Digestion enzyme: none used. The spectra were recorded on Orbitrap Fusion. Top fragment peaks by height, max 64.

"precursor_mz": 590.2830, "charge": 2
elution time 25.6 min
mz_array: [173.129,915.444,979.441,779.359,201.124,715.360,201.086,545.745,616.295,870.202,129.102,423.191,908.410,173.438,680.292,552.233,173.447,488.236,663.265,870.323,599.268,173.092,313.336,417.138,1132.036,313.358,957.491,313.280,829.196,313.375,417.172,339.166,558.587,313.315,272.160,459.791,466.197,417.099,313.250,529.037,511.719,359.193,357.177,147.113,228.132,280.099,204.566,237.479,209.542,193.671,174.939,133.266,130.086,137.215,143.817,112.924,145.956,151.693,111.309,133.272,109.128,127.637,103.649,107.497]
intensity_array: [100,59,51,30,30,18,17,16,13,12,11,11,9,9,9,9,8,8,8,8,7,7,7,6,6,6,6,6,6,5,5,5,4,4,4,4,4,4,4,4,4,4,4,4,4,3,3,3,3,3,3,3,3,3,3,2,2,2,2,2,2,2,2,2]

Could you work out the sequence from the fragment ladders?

The neutral mass is 1178.551 Da for the 2+ precursor at m/z 590.2830.

The y series goes from the C-terminus, and its starting value is water plus a proton (19.018):
y1 147.113: +128.095 = K
y3 423.191: +276.078 = a gap that may be E + M(+15.99) (this step gives no order)
y4 552.233: +129.042 = E
y5 680.292: +128.059 = Q
y6 779.359: +99.067 = V
y7 908.410: +129.051 = E
y8 979.441: +71.031 = A
The whole peptide (MH+) lies 200.12 above the last y ion, matching a gap that may be L/I + S, or T + V (this step gives no order)

Reading from the N-terminal end, the b series starts at a proton (1.007):
b2 201.124: +200.117 = a gap that may be L/I + S, or T + V (this step gives no order)
b3 272.160: +71.036 = A

So far the sequence reads <200.117>AEVQE<276.078>K, with masses in place of the unread parts.

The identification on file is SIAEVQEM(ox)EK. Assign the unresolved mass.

Gap 200.117 -> SI (200.116)
Gap 276.078 -> M(ox)E (276.078)
Whole peptide: calculated 1178.549 Da, measured 1178.551.

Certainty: almost certain, 99%
Fragment ions:
- 129.102: y1-H2O
- 130.086: y1-NH3
- 147.113: y1
- 173.092: internal AE-CO
- 173.129: a2
- 201.086: internal AE
- 201.124: b2
- 228.132: internal VQ
- 272.160: b3
- 339.166: internal EVQ-H2O
- 357.177: internal EVQ
- 359.193: y3-CH4SO
- 423.191: y3
- 488.236: y4-CH4SO
- 552.233: y4
- 616.295: y5-CH4SO
- 663.265: y5-NH3
- 680.292: y5
- 715.360: y6-CH4SO
- 779.359: y6
- 908.410: y7
- 915.444: y8-CH4SO
- 979.441: y8